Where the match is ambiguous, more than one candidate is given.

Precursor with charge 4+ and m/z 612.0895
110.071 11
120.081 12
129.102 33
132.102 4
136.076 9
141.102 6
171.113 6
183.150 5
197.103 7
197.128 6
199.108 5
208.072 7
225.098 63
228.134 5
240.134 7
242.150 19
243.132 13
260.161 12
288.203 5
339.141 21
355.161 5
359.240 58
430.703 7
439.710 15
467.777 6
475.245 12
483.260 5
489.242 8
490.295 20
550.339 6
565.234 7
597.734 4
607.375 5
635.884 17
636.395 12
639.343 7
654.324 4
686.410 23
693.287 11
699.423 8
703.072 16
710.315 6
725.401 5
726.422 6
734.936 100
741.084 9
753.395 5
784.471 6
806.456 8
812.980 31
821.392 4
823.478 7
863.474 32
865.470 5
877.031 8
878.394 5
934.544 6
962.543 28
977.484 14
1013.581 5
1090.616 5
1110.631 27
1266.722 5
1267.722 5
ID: SHNPEQKGVPTGFILPIRDIRA
Confidence: very high
Could also be: none
Modified residues: none
Formula: C109H177N33O31
Share of listed intensity explained: 62%
Measured neutral mass: 2444.329 Da
Ion assignments:
- 359.240: y3 +IRA
- 607.375: y10^2
- 635.884: y11^2 +G
- 686.410: y12^2 +T
- 734.936: y13^2 +P
- 490.295: y13^3
- 784.471: y14^2 +V
- 812.980: y15^2 +G
- 877.031: y16^2 +K
- 703.072: y19^3 +PEQ
- 741.084: y20^3 +N
- 225.098: b2 +SH
- 339.141: b3 +N
- 565.234: b5 +PE
- 693.287: b6 +Q
- 821.392: b7 +K
- 439.710: b8^2 +G
- 977.484: b9 +V
- 489.242: b9^2
- 726.422: y6-NH3
- 823.478: y7-NH3
- 430.703: b8-H2O^2
- 197.103: a2
- 171.113: internal PT-CO
- 197.128: internal VP
- 199.108: internal PT
- 355.161: internal PEQ
- 483.260: internal PEQK
- 639.343: internal PEQKGV
- 110.071: immonium H
- 120.081: immonium F

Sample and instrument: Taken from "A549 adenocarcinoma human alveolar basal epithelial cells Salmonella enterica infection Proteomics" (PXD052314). The study's record names Escherichia coli and Homo sapiens. Conditions of this sample: strain: A549; material: cells. Measurement was carried out with no protease digestion. MS2 spectra: HCD, acquired on Orbitrap Exploris 480.